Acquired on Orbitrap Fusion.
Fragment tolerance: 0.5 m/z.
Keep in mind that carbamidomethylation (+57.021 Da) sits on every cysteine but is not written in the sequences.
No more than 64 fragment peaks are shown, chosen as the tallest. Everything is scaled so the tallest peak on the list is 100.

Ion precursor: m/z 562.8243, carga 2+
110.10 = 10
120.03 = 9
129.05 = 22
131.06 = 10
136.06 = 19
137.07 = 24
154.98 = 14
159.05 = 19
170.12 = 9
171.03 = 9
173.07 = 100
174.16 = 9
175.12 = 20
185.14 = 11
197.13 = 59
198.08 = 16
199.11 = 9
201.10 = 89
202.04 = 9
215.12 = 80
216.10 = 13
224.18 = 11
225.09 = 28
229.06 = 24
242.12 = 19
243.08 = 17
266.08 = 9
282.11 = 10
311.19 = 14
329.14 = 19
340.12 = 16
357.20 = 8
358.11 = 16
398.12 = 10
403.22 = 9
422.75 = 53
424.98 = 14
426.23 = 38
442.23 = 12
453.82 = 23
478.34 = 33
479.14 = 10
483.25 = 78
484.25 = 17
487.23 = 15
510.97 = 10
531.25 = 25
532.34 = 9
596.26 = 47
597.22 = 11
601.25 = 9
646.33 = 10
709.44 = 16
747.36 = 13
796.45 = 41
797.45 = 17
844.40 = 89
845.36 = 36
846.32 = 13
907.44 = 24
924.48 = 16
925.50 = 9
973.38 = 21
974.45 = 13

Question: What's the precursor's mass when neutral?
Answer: 1123.634 Da, i.e. (m/z − 1.00728) × 2.

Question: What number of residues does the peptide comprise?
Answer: Length: 11 residues.

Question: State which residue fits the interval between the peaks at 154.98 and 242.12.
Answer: The gap amounts to 87.14; the matching residue is serine (S) at residue mass 87.03.

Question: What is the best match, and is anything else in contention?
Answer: SLQSLLGPSSK[+8.0142] (99%)

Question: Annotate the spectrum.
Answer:
m/z 154.98: y1
m/z 242.12: y2
m/z 426.23: y4
m/z 483.25: y5
m/z 596.26: y6
m/z 709.44: y7
m/z 796.45: y8
m/z 924.48: y9
m/z 201.10: b2
m/z 137.07: y1-H2O
m/z 225.09: y2-NH3
m/z 907.44: y9-NH3
m/z 398.12: b4-H2O
m/z 173.07: a2
m/z 311.19: b3-H2O or y3-H2O
m/z 329.14: y3 or b3
m/z 484.25: y5 M+1
m/z 597.22: y6 M+1
m/z 797.45: y8 M+1
m/z 925.50: y9 M+1

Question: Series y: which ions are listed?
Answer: y1, y2, y4, y5, y6, y7, y8 and y9.

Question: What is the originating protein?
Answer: Coronin-7 (CORO7, P57737), residues 462 to 472.

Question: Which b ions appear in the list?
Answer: b2.

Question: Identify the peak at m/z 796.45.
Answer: The signal at m/z 796.45 is annotated y8: the last 8 residues (SLLGPSSK), charge 1+.